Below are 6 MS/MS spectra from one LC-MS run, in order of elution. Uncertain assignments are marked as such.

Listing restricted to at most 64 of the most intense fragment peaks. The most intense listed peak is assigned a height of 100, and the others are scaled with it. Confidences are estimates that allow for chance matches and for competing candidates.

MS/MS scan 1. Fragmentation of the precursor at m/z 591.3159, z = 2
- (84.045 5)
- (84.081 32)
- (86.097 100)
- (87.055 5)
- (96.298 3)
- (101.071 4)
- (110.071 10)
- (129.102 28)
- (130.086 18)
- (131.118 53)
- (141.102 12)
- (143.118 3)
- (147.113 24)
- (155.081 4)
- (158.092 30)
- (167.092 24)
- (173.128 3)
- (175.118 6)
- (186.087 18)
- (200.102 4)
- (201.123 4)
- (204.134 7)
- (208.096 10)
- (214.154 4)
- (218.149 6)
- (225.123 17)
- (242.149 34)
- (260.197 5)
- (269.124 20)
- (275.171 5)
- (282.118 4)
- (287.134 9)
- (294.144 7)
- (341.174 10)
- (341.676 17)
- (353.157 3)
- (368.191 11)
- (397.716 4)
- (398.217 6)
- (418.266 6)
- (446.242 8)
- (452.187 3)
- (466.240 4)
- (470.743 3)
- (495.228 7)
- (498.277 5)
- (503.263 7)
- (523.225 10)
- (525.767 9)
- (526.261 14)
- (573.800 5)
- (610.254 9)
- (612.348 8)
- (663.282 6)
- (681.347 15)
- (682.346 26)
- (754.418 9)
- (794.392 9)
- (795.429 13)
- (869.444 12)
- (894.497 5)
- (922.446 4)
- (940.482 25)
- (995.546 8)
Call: LQADAAH[Carbamidomethyl]SALK
Chance of being right: 0.75
Alternatives: none close
Fragment ions: 147.113 y1, 260.197 y2, 418.266 y4, 612.348 y5, 754.418 y7, 869.444 y8, 940.482 y9, 470.743 y9^2+, 242.149 b2, 129.102 y1-H2O, 130.086 y1-NH3, 525.767 y10-H2O^2+, 526.261 y10-NH3^2+, 225.123 b2-NH3, 214.154 a2, 353.157 internal-AH[Carbamidomethyl]S, 452.187 internal-DAAH[Carbamidomethyl], 466.240 internal-H[Carbamidomethyl]SAL, 84.045 Q-NH3 immonium, 84.081 K-NH3 immonium, 86.097 L/I immonium, 101.071 Q immonium, 110.071 H immonium

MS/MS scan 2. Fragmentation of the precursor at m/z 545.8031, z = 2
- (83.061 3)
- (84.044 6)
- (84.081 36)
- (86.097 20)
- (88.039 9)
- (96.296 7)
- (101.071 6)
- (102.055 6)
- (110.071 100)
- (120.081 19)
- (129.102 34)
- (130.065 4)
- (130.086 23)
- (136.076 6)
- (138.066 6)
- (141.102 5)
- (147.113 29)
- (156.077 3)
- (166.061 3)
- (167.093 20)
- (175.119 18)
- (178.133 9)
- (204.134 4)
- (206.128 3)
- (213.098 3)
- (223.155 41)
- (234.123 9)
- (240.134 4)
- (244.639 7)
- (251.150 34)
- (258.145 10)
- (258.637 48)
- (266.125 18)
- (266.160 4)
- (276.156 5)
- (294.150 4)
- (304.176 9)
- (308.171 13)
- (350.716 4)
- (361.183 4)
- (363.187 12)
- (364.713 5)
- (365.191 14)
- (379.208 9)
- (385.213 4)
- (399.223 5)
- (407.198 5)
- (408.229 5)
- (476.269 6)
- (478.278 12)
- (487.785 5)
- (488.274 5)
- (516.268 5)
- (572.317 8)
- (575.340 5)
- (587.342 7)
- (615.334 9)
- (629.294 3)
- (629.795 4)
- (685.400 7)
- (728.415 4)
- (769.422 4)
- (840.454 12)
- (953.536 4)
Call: HLAH[Carbamidomethyl]VLSEK
Chance of being right: 0.90
Alternatives: none close
Formula: C48H79N15O14
Matched intensity: 74%
Taxon: Escherichia coli
Fragment ions: 147.113 y1, 276.156 y2, 363.187 y3, 476.269 y4, 575.340 y5, 769.422 y6, 385.213 y6^2+, 840.454 y7, 953.536 y8, 251.150 b2, 516.268 b4, 258.637 b4^2+, 615.334 b5, 308.171 b5^2+, 728.415 b6, 364.713 b6^2+, 408.229 b7^2+, 129.102 y1-H2O, 130.086 y1-NH3, 258.145 y2-H2O, 304.176 b3-H2O, 399.223 b7-H2O^2+, 223.155 a2, 488.274 a4, 587.342 a5, 266.125 internal-AH[Carbamidomethyl], 365.191 internal-AH[Carbamidomethyl]V, 379.208 internal-LAH[Carbamidomethyl], 478.278 internal-LAH[Carbamidomethyl]V, 84.044 E-H2O immonium, 84.081 K-NH3 immonium, 86.097 L/I immonium, 102.055 E immonium, 110.071 H immonium

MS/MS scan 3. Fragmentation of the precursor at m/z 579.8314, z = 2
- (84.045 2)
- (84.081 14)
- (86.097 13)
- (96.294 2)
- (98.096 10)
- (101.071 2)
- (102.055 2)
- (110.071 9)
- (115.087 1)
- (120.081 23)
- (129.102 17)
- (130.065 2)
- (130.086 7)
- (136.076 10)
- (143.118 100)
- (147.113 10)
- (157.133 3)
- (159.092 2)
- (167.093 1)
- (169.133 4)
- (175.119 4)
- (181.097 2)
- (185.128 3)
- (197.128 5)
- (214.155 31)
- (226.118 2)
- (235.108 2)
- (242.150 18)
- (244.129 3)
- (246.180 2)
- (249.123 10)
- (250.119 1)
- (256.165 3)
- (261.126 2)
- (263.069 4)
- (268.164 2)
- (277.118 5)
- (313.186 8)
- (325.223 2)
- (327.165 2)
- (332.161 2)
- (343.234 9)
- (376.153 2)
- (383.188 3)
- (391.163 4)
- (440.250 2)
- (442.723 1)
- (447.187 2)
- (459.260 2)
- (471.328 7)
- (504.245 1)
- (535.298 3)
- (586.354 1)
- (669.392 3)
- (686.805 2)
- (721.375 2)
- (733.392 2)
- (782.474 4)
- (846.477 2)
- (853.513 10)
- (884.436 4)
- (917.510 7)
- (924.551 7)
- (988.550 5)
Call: [Carbamidomethyl]-IAALM[Oxidation]DKPVK
Chance of being right: 0.85
Alternatives: none close
Formula: C51H91N13O15S
Matched intensity: 74%
Taxon: Escherichia coli
Fragment ions: 147.113 y1, 246.180 y2, 343.234 y3, 471.328 y4, 586.354 y5, 733.392 y6, 846.477 y7, 917.510 y8, 459.260 y8^2+, 988.550 y9, 242.150 b2, 313.186 b3, 129.102 y1-H2O, 130.086 y1-NH3, 325.223 y3-H2O, 669.392 y6-CH4SO, 782.474 y7-CH4SO, 853.513 y8-CH4SO, 924.551 y9-CH4SO, 143.118 a1, 214.155 a2, 157.133 internal-AL-CO, 169.133 internal-PV-CO, 185.128 internal-AL, 197.128 internal-PV, 244.129 internal-DK, 256.165 internal-AAL, 261.126 internal-LM[Oxidation], 263.069 internal-M[Oxidation]D, 332.161 internal-ALM[Oxidation], 376.153 internal-LM[Oxidation]D, 391.163 internal-M[Oxidation]DK, 440.250 internal-DKPV, 447.187 internal-ALM[Oxidation]D, 504.245 internal-LM[Oxidation]DK, 84.081 K-NH3 immonium, 86.097 L/I immonium

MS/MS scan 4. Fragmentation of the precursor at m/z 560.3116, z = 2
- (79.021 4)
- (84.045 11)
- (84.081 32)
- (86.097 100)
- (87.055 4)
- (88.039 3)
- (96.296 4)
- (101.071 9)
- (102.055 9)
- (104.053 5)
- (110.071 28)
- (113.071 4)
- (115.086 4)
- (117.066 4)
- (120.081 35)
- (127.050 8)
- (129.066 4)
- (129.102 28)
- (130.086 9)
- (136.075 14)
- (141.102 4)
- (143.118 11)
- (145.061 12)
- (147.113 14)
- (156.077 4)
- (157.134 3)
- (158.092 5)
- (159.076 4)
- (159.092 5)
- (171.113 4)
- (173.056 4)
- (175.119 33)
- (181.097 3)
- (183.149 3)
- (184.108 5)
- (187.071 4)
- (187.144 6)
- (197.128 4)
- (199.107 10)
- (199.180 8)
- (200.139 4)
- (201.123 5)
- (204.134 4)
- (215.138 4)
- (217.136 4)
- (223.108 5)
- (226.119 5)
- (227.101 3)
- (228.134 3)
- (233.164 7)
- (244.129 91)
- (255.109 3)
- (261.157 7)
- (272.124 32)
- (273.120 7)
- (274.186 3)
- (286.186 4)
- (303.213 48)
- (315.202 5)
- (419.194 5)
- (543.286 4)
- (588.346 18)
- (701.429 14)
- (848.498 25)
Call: [Carbamidomethyl]-DVFLGLDKR
Chance of being right: 0.80
Alternatives: D[Carbamidomethyl]VFLGLDKR [0.05]
Taxon: Escherichia coli
Fragment ions (top candidate): 175.119 y1, 303.213 y2, 588.346 y5, 701.429 y6, 848.498 y7, 173.056 b1, 272.124 b2, 419.194 b3, 158.092 y1-NH3, 286.186 y2-NH3, 145.061 a1, 244.129 a2, 143.118 internal-LG-CO, 171.113 internal-LG, 233.164 internal-FL-CO, 261.157 internal-FL, 84.081 K-NH3 immonium, 86.097 L/I immonium, 88.039 D immonium, 120.081 F immonium

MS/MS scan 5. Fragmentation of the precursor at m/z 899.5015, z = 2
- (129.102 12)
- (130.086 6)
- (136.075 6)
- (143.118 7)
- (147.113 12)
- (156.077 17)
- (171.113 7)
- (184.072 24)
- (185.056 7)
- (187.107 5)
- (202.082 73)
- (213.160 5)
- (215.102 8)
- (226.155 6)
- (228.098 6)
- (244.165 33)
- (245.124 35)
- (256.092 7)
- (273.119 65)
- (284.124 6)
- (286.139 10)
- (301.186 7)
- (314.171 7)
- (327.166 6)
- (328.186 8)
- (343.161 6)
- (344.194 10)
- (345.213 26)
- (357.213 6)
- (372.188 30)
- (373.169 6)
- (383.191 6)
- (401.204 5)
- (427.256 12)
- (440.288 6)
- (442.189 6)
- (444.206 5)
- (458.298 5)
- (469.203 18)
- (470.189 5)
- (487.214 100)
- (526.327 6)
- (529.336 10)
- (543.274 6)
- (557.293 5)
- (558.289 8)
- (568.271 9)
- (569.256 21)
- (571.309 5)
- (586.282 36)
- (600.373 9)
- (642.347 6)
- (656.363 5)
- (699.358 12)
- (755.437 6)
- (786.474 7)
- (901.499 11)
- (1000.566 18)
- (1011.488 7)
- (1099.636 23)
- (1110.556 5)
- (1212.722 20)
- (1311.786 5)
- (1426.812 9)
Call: [Carbamidomethyl]-SGAVDVIVVDSVAALTPK
Chance of being right: 0.70
Alternatives: none close
Fragment ions: 147.113 y1, 244.165 y2, 345.213 y3, 458.298 y4, 529.336 y5, 600.373 y6, 786.474 y8, 901.499 y9, 1000.566 y10, 1099.636 y11, 1212.722 y12, 1311.786 y13, 1426.812 y14, 202.082 b2, 273.119 b3, 372.188 b4, 487.214 b5, 586.282 b6, 129.102 y1-H2O, 130.086 y1-NH3, 226.155 y2-H2O, 328.186 y3-NH3, 440.288 y4-H2O, 184.072 b2-H2O, 469.203 b5-H2O, 568.271 b6-H2O, 245.124 a3, 344.194 a4, 558.289 a6, 143.118 internal-AV-CO, 171.113 internal-AV, 187.107 internal-SV, 213.160 internal-VI, 215.102 internal-VD, 286.139 internal-AVD, 314.171 internal-VDV, 343.161 internal-GAVD, 357.213 internal-AALT, 373.169 internal-DSVA, 401.204 internal-VVDS, 427.256 internal-VDVI

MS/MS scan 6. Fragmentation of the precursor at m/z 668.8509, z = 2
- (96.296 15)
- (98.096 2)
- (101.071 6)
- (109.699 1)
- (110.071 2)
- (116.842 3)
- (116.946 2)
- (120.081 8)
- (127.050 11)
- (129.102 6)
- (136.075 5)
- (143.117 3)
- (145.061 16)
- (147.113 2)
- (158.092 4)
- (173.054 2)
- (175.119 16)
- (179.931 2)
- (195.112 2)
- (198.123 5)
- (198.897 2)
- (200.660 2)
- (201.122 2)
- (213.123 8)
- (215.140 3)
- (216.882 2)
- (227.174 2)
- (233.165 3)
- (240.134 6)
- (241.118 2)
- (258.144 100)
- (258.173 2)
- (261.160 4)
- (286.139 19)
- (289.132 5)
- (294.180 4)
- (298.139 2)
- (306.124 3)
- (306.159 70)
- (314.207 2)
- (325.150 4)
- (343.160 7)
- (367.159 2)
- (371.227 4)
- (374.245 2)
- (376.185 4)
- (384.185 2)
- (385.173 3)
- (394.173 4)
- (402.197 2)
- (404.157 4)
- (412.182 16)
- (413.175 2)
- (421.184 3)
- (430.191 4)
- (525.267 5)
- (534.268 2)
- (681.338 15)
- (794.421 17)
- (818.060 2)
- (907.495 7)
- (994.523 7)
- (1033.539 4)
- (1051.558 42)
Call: [Carbamidomethyl]-DLGSLIFIDMR
Chance of being right: 0.75
Alternatives: D[Carbamidomethyl]LGSLIFIDMR [0.10]
Taxon: Escherichia coli
Fragment ions (top candidate): 175.119 y1, 306.159 y2, 421.184 y3, 534.268 y4, 681.338 y5, 794.421 y6, 907.495 y7, 1051.558 y9, 173.054 b1, 286.139 b2, 343.160 b3, 430.191 b4, 158.092 y1-NH3, 289.132 y2-NH3, 404.157 y3-NH3, 1033.539 y9-H2O, 325.150 b3-H2O, 412.182 b4-H2O, 525.267 b5-H2O, 145.061 a1, 258.144 a2, 402.197 a4, 201.122 internal-SL, 227.174 internal-LI, 233.165 internal-IF-CO, 261.160 internal-IF, 314.207 internal-SLI, 371.227 internal-LGSL, 374.245 internal-LIF, 376.185 internal-FID, 120.081 F immonium

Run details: Source organism: Escherichia coli. The enzyme used for digestion was trypsin. Peptides were fragmented with HCD and the spectra were recorded on Q Exactive.